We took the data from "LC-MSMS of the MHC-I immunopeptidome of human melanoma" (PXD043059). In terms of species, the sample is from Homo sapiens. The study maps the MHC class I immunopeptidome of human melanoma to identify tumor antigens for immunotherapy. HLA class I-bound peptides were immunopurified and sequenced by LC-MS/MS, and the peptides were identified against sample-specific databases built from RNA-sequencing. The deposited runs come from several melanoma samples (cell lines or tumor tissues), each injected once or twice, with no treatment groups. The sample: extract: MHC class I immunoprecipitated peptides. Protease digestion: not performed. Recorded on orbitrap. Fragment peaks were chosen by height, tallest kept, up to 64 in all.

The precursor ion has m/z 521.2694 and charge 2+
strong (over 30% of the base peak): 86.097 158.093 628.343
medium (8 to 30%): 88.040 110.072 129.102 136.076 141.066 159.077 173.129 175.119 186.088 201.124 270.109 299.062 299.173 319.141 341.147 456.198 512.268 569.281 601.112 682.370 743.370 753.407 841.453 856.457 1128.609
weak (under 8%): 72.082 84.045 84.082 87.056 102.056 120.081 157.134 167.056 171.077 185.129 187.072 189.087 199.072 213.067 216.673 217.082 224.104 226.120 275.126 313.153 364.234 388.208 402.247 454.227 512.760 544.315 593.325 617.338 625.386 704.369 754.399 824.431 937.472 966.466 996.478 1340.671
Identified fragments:
m/z 175.119: y1
m/z 402.247: y3
m/z 628.343: y5
m/z 743.370: y6
m/z 856.457: y7
m/z 186.088: b2
m/z 299.173: b3
m/z 87.056: a1
m/z 158.093: a2
m/z 512.268: parent-H2O^2+
m/z 512.760: parent-NH3^2+
m/z 157.134: internal-AI-CO
m/z 185.129: internal-AI
m/z 72.082: Imm-V
m/z 84.045: Imm-E-H2O
m/z 86.097: Imm-L/I
m/z 88.040: Imm-D
m/z 102.056: Imm-E
Suggested sequence: NAIDPEVQR
Posterior probability: 99%
Modifications: none | Explained intensity: 45% | Bonds covered: 5 of 8 | Protein match: Testin (TES, Q9UGI8) | Protein positions: 366-374 | Taxon: Homo sapiens | Observed mass: 1040.524 Da | Stretches of unproven order: N1-A2, P5-E6, V7-Q8